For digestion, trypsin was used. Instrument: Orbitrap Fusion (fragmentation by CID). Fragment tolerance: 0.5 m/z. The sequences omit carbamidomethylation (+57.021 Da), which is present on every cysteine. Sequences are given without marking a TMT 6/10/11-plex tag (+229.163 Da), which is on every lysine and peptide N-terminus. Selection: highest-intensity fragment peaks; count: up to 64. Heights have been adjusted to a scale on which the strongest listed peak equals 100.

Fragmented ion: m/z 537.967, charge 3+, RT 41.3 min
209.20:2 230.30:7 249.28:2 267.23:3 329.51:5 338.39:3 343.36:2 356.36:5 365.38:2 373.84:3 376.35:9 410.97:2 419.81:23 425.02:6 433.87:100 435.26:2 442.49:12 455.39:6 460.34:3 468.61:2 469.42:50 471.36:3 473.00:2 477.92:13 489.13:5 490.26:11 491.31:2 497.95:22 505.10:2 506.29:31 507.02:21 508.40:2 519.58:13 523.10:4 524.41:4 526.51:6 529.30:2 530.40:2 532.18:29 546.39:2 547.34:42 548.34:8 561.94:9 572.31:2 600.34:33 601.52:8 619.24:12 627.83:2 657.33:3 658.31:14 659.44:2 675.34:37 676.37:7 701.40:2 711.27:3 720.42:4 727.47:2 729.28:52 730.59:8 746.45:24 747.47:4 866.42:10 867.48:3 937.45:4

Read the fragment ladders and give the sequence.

The precursor's neutral mass is 1610.879 Da, given m/z 537.967 and charge 3+.

y series from the C-terminal end, starting value H2O + H+ (19.018):
y1 376.35: +357.33 = K(+229.16)
y2 490.26: +113.91 = N
y3 547.34: +57.08 = G
y4 675.34: +128.00 = Q
y5 746.45: +71.11 = A
Delta mass, final y ion to intact peptide (MH+): 865.44 = a gap that this step does not resolve

With a proton (1.007) as the starting point, the b ladder from the N-terminus reads:
b1 343.36: +342.35 = L/I with the terminal +229.16
b2 471.36: +128.00 = Q
b3 600.34: +128.98 = E
b4 729.28: +128.94 = E
b5 866.42: +137.14 = H
b6 937.45: +71.03 = A

The assignment is LQEEHAQGNK, and calculation gives its mass as 1610.878 Da. The masses do not tell L from I, so that choice is not read from the ladders.

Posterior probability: 99%
Peaks accounted for: 433.87 -> b5^2, 729.28 -> b4, 469.42 -> b6^2, 547.34 -> y3, 675.34 -> y4, 600.34 -> b3, 532.18 -> prec-H2O^3, 746.45 -> y5, 497.95 -> y7-H2O^2, 507.02 -> y7^2, 658.31 -> y4-NH3, 442.49 -> y6^2, 619.24 -> b9^2, 490.26 -> y2, 866.42 -> b5, 376.35 -> y1, 561.94 -> b8^2, 601.52 -> b3 isotope, 548.34 -> y3 isotope, 676.37 -> y4 isotope, 747.47 -> y5 isotope, 937.45 -> b6, 867.48 -> b5 isotope, 657.33 -> y4-H2O, 471.36 -> b2, 373.84 -> y5^2, 343.36 -> b1, 491.31 -> y2 isotope, 572.31 -> a3, 529.30 -> y3-H2O, 701.40 -> a4, 659.44 -> y4-NH3 isotope